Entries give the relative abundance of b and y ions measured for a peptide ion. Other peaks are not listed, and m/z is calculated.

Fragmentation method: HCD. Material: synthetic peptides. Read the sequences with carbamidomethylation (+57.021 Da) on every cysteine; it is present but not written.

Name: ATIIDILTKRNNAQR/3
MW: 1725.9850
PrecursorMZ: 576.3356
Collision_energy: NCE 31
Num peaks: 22
173.092 21 b2
175.119 6 y1
286.176 6 b3
303.178 1 y2
374.215 1 y3
379.704 2 y6(2+)
399.260 2 b4
443.752 2 y7(2+)
488.258 1 y4
494.276 10 y8(2+)
514.287 2 b5
550.818 17 y9(2+)
602.300 1 y5
607.360 33 y10(2+)
627.371 1 b6
664.873 92 y11(2+)
712.915 5 b13(2+)
721.415 100 y12(2+)
776.944 1 b14(2+)
777.957 47 y13(2+)
828.481 5 y14(2+)
841.503 1 b8

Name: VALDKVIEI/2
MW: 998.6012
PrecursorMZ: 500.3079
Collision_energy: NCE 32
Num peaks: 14
132.102 73 y1
171.113 100 b2
261.145 6 y2
284.197 9 b3
374.229 9 y3
399.224 13 b4
527.319 52 b5
601.392 20 y5
626.387 66 b6
716.419 46 y6
739.471 30 b7
829.503 70 y7
868.514 31 b8
900.540 49 y8

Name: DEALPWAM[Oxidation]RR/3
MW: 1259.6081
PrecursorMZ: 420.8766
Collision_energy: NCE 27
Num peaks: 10
175.119 9 y1
245.077 32 b2
316.114 13 b3
368.190 3 y5(2+)
416.716 67 y6(2+)
473.258 25 y7(2+)
508.777 100 y8(2+)
549.293 1 y4
573.298 4 y9(2+)
832.425 1 y6

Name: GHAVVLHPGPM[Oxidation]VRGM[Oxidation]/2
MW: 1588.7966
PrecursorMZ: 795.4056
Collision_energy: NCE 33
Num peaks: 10
166.053 46 y1
195.088 47 b2
266.125 97 b3
365.193 100 b4
464.262 84 b5
577.346 80 b6
714.405 57 b7
876.407 57 y8
1013.466 27 y9
1126.550 25 y10

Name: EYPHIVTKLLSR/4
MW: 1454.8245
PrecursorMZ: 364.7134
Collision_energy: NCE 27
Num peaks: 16
175.119 7 y1
244.663 10 y4(2+)
262.151 21 y2
308.711 6 y5(2+)
356.229 34 y9(3+)
359.235 12 y6(2+)
375.235 63 y3
388.580 100 y10(3+)
408.769 13 y7(2+)
465.311 25 y8(2+)
488.319 56 y4
533.840 34 y9(2+)
616.414 10 y5
717.462 15 y6
816.530 12 y7
929.614 2 y8

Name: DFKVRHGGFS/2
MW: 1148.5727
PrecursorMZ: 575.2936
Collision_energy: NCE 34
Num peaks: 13
106.050 57 y1
253.118 10 y2
444.246 69 y8(2+)
449.238 28 b8(2+)
504.220 12 y5
517.780 100 y9(2+)
522.772 57 b9(2+)
646.367 8 b5
660.321 25 y6
759.390 53 y7
783.426 9 b6
887.485 31 y8
897.469 18 b8

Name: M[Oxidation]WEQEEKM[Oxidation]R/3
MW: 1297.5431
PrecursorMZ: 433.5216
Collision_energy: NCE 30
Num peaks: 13
175.119 70 y1
225.628 17 y3(2+)
290.150 24 y4(2+)
322.154 42 y2
334.122 6 b2
418.700 27 y6(2+)
450.249 44 y3
483.221 100 y7(2+)
576.261 36 y8(2+)
579.292 35 y4
708.334 32 y5
836.393 24 y6
965.436 14 y7

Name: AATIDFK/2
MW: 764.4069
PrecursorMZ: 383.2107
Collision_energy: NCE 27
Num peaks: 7
143.081 46 b2
147.113 36 y1
294.181 87 y2
409.208 48 y3
522.292 26 y4
623.340 100 y5
694.377 25 y6

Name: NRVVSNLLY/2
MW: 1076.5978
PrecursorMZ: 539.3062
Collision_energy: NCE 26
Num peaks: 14
182.081 20 y1
271.151 1 b2
295.165 13 y2
335.685 3 b6(2+)
370.220 1 b3
392.227 23 b7(2+)
408.249 1 y3
448.769 3 b8(2+)
469.288 5 b4
522.292 1 y4
556.320 1 b5
670.363 34 b6
783.447 100 b7
896.531 31 b8

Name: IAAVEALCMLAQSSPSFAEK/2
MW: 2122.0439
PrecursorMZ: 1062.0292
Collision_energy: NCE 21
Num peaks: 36
147.113 10 y1
185.128 2 b2
256.166 10 b3
276.155 18 y2
347.193 33 y3
355.234 9 b4
484.277 11 b5
494.261 9 y4
555.314 34 b6
581.293 4 y5
668.398 32 b7
678.346 100 y6
765.378 68 y7
820.395 1 y15(2+)
828.428 19 b8
852.410 71 y8
884.916 2 y16(2+)
934.450 4 y17(2+)
959.469 41 b9
969.969 2 y18(2+)
980.468 51 y9
1051.505 82 y10
1072.553 46 b10
1143.590 38 b11
1164.589 31 y11
1271.649 30 b12
1295.630 24 y12
1358.681 25 b13
1445.713 7 b14
1455.661 41 y13
1568.745 16 y14
1639.782 12 y15
1768.824 10 y16
1776.866 4 b17
1847.903 3 b18
1976.946 2 b19